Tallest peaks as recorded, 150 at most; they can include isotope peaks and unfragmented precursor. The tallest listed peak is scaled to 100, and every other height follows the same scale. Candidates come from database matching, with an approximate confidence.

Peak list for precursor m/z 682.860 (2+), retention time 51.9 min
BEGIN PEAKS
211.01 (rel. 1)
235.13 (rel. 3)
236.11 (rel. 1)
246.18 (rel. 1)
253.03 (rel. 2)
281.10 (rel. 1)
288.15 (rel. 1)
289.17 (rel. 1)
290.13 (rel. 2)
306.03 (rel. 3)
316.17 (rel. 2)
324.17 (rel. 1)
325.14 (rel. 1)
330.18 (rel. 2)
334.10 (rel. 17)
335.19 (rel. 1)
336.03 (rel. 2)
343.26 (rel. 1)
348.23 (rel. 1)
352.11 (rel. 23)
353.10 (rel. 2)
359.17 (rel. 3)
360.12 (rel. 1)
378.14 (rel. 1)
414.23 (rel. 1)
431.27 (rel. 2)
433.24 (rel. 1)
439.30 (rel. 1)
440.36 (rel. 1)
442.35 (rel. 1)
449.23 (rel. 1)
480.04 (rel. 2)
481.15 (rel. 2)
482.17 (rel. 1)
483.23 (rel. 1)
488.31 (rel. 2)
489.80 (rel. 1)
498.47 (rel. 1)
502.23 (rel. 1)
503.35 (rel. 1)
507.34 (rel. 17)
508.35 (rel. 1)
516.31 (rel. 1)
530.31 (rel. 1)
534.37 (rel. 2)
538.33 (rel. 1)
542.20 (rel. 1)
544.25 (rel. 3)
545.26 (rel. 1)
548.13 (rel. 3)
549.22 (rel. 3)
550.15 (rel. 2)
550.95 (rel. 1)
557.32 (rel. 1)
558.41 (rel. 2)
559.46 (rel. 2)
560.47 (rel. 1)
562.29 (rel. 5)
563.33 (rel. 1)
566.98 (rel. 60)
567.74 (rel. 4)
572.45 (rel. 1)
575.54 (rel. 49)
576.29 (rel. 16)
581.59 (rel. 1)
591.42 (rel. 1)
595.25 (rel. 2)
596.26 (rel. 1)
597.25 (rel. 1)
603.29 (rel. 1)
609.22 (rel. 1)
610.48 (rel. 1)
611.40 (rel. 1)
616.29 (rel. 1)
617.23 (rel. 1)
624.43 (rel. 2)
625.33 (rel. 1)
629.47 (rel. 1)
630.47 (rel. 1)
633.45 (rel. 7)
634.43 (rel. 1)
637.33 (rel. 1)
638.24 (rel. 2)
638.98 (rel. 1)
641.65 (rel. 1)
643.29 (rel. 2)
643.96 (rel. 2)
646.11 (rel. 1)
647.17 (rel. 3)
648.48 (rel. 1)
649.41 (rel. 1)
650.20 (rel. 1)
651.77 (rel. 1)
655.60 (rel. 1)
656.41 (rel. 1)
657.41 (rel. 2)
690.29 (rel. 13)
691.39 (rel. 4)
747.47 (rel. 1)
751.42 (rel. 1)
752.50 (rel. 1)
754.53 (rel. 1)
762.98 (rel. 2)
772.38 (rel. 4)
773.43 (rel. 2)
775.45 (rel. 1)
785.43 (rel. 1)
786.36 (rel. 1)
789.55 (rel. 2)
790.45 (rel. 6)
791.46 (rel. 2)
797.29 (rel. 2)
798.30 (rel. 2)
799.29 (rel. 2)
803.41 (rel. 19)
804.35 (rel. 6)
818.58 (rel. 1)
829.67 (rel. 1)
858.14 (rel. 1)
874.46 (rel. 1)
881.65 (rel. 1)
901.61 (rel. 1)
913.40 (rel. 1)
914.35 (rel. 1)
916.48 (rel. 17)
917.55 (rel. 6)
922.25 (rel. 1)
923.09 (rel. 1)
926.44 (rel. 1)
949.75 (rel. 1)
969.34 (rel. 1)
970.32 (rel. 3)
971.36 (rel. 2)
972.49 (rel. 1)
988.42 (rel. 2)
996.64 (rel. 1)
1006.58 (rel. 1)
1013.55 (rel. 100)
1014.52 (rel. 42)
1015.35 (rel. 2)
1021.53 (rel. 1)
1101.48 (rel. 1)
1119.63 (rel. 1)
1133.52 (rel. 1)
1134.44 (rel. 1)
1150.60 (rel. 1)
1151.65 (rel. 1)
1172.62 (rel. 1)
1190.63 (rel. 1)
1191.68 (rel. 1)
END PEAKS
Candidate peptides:
1) VDHPLIDSEIAR (99%)
Elemental formula: C59H97N17O20
Bond coverage: 8 of 11
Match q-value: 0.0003
Residues the ladder does not order: S8-E9, I10-R12
Peak assignments: y3 (359.17), y6 (690.29), y7 (803.41), y8 (916.48), y9 (1013.55), y9^2+ (507.34), y10^2+ (576.29), y11^2+ (633.45), b3 (352.11), b5 (562.29), b7 (790.45), y10-H2O^2+ (566.98), b3-H2O (334.10), b5-H2O (544.25), b7-H2O (772.38), a5 (534.37), b3 13C (353.10), y3 13C (360.12), b5-H2O 13C (545.26), b5 13C (563.33), y6 13C (691.39), b7-H2O 13C (773.43), b7 13C (791.46), y7 13C (804.35), y8 13C (917.55), y9 13C (1014.52)

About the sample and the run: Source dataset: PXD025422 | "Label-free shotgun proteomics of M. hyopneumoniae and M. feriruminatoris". Species listed for the study: Mesomycoplasma hyopneumoniae 232 and Mycoplasma feriruminatoris. Sample details: strain: 232; material: cells; medium: Hayflick medium without glucose with 0.5% sodium pyruvate; time: 48 h growth. Digest: trypsin. The peptide ions were fragmented by CID; the mass spectrometer was LTQ Orbitrap Velos. The fragment scans are low resolution (about ±0.5 m/z).